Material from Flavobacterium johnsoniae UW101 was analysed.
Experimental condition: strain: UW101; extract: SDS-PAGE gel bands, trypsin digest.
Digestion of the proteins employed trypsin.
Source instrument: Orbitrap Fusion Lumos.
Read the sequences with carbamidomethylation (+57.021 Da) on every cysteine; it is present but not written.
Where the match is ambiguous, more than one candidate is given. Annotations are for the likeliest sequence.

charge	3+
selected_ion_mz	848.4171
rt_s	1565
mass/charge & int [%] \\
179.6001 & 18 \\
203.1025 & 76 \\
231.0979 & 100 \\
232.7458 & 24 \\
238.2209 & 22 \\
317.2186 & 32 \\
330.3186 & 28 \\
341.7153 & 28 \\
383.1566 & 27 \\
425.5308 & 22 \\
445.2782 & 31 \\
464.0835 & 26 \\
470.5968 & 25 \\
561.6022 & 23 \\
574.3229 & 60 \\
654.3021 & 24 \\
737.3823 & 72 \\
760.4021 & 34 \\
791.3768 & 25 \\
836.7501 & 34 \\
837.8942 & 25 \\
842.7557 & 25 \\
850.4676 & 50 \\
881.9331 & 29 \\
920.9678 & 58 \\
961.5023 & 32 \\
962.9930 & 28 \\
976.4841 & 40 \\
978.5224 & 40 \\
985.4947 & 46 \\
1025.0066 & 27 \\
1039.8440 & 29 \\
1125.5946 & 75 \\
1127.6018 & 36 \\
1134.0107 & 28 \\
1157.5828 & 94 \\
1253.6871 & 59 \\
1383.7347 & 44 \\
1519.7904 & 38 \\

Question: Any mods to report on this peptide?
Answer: The answer is no.

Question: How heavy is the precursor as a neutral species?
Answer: The m/z less the proton mass (1.00728), all multiplied by 3, is 2542.229 Da.

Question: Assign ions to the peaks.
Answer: 317.2186 y3 +GIK; 445.2782 y4 +Q; 574.3229 y5 +E; 737.3823 y6 +Y; 850.4676 y7 +L; 978.5224 y8 +Q; 1125.5946 y9 +F; 1253.6871 y10 +K; 1519.7904 y12 +HE; 760.4021 y12++; 920.9678 y15++ +GYT; 231.0979 b2 +TE; 961.5023 y8-NH3; 976.4841 y16-NH3++; 1134.0107 b19-NH3++; 203.1025 a2

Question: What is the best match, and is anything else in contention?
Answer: TETDKQGYTHEKFQLYEQGIK [almost certain]

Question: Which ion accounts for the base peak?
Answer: The peak at m/z 231.0979 is the ion b2, which here means the first 2 residues (TE), charge 1+.

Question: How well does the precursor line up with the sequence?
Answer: Against the calculated m/z of 848.4186, the error is -1.8 ppm.

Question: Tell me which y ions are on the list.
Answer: y3, y4, y5, y6, y7, y8, y9, y10, y12 and y15.

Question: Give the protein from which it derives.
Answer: Peptidase family M4, thermolysin (Fjoh_0886, A5FLJ5), residues 77 to 97.